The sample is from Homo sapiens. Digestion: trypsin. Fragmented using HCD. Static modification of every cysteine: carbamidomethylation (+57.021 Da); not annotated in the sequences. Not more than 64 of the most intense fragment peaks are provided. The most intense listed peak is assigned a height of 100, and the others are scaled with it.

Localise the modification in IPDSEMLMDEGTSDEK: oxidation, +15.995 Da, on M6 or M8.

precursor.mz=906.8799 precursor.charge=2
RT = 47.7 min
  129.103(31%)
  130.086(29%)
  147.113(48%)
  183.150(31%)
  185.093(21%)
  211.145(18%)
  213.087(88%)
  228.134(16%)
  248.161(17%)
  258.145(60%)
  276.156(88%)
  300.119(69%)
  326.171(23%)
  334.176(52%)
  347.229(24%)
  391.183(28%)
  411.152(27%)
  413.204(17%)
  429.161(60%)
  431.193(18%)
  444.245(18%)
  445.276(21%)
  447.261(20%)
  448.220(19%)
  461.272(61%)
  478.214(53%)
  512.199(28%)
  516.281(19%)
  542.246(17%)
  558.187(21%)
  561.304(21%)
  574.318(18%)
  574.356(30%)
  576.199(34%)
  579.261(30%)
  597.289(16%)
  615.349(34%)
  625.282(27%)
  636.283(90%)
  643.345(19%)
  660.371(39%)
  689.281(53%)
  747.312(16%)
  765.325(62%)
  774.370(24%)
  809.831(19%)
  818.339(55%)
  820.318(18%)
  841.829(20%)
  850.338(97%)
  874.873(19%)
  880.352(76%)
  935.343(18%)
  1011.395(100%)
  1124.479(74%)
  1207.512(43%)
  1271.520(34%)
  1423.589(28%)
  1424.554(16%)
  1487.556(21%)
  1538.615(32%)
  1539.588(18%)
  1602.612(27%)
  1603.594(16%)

The fragment evidence, b6+ at 689.281, y9+ at 1011.395 and y10+ at 1124.479, agrees with M6 but not with M8. Site: M6. Peptide: IPDSEM(+15.99)LMDEGTSDEK.

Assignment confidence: 0.99
Peak annotations: 129.103 y1-H2O+ | 130.086 y1-NH3+ | 147.113 y1+ | 183.150 a2+ | 185.093 int(PD-CO) | 211.145 b2+ | 213.087 int(PD) | 258.145 y2-H2O+ | 276.156 y2+ | 300.119 int(PDS) | 326.171 b3+ | 391.183 y3+ | 413.204 b4+ | 429.161 int(PDSE) | 478.214 y4+ | 542.246 b5+ | 576.199 int(PDSEM(+15.99)) | 579.261 y5+ | 625.282 b6-CH4SO+ | 636.283 y6+ | 689.281 b6+ | 747.312 y7-H2O+ | 765.325 y7+ | 818.339 y15-CH4SO++ | 841.829 y15-NH3++ | 850.338 y15++ | 880.352 y8+ | 1011.395 y9+ | 1124.479 y10+ | 1207.512 y11-CH4SO+ | 1271.520 y11+ | 1423.589 y13-CH4SO+ | 1538.615 y14-CH4SO+ | 1602.612 y14+